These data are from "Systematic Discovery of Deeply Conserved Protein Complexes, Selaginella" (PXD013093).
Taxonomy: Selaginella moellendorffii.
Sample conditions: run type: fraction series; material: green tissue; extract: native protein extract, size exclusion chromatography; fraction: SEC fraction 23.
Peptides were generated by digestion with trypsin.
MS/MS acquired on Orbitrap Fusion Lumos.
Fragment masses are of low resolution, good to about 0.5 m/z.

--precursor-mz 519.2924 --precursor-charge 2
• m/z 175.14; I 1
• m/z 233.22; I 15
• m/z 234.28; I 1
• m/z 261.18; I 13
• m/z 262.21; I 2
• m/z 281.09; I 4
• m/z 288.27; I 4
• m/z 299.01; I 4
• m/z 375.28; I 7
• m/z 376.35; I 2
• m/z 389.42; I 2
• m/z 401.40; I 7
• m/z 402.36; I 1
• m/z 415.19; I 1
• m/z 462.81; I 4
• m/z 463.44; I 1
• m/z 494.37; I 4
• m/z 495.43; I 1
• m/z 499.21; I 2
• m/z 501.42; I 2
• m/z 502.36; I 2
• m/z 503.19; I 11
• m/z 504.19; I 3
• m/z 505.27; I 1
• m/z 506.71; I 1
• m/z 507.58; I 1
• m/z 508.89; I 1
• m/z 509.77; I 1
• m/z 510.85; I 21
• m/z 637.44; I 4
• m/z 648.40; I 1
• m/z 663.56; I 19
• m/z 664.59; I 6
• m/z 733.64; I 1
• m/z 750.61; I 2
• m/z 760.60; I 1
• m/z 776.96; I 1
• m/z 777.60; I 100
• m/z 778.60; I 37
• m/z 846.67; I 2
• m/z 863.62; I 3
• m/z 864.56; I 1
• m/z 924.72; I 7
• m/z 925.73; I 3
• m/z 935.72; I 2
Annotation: 288.27 [y2]; 401.40 [y3]; 663.56 [y5]; 777.60 [y6]; 924.72 [y7]; 462.81 [y7++]; 261.18 [b2]; 375.28 [b3]; 637.44 [b5]; 750.61 [b6]; 863.62 [b7]; 846.67 [b7-NH3]; 233.22 [a2]; 494.37 [a4]; 376.35 [b3 M+1]; 402.36 [y3 M+1]; 664.59 [y5 M+1]; 778.60 [y6 M+1]; 864.56 [b7 M+1]; 925.73 [y7 M+1]
Candidate: LFNFDLIR
How sure: very high, 99%
Other contenders: none
Theoretical neutral mass: 1036.5706 Da | Order taken from the database: F4-D5